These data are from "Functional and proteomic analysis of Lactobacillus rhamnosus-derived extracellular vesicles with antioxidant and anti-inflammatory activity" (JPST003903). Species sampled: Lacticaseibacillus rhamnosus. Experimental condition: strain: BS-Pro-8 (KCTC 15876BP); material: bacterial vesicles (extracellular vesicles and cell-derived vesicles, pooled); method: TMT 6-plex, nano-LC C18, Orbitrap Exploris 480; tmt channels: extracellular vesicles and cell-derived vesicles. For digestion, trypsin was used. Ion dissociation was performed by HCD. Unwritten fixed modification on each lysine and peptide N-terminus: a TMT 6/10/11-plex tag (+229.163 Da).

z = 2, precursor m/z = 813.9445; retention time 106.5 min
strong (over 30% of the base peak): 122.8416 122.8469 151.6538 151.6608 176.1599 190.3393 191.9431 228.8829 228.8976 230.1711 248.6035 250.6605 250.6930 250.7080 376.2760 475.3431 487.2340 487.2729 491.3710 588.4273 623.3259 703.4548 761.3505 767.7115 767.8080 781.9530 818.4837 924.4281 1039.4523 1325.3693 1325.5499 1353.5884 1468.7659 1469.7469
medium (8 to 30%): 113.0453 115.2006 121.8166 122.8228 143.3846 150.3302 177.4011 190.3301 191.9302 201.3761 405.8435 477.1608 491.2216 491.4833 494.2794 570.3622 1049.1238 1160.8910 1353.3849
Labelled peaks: 376.28 (y1 +K); 475.34 (y2 +V); 588.43 (y3 +I); 703.45 (y4 +D); 818.48 (y5 +N(+0.98)); 494.28 (b2 +TY); 623.33 (b3 +E); 924.43 (b5 +WN(+0.98)); 1039.45 (b6 +D); 230.17 (cleaved tag)
Hits:
1. TYEWN(+0.98)DIVK (prob. 0.99)
PTMs: deamidation on N5
Theoretical neutral mass: 1625.8707 Da
Species: Lacticaseibacillus rhamnosus
Order not shown by the fragments: T1-Y2